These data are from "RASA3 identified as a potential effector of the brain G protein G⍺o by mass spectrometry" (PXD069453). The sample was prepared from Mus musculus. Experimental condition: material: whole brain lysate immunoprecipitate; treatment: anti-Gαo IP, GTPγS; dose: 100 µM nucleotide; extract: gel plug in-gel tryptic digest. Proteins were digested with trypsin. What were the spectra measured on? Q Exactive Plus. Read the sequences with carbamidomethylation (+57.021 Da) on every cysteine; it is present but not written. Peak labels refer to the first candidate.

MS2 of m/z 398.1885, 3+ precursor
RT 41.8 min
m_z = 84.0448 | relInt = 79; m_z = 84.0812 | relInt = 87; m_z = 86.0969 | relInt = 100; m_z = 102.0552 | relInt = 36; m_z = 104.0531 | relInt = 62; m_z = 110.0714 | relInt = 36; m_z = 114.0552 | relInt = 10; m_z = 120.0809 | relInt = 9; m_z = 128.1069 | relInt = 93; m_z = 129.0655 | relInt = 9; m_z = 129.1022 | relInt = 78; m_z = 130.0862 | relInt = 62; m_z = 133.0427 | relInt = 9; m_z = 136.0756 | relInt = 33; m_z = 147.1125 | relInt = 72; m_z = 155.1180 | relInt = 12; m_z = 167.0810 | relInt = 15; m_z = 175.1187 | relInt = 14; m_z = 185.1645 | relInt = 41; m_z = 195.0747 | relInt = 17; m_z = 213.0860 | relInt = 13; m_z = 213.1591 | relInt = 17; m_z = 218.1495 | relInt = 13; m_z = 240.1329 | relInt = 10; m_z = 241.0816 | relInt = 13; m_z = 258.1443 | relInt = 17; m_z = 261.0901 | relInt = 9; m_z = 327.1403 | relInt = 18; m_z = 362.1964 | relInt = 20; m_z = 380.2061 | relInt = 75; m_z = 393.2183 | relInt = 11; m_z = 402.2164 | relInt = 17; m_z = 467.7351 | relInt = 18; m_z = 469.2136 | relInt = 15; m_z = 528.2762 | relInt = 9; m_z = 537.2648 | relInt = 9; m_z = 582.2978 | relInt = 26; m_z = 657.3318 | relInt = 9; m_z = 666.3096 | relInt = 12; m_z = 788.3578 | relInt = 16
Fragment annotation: {"84.0448": "imm E-H2O", "84.0812": "imm K-NH3", "86.0969": "imm L/I", "102.0552": "a1", "104.0531": "imm M", "129.1022": "y1-H2O", "130.0862": "y1-NH3", "147.1125": "y1", "241.0816": "b2-H2O", "258.1443": "y2-H2O", "393.2183": "y6-H2O++", "402.2164": "y6++", "467.7351": "y7++", "528.2762": "internal EREL"}
Leading candidate: EEMERELEK (90%)
Modifications: none | Formula: C48H81N13O20S | Monoisotopic mass: 1191.5442 Da | Bonds covered: 3 of 8 | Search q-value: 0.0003 | Observed mass: 1191.544 Da | Order not shown by the fragments: E4-E8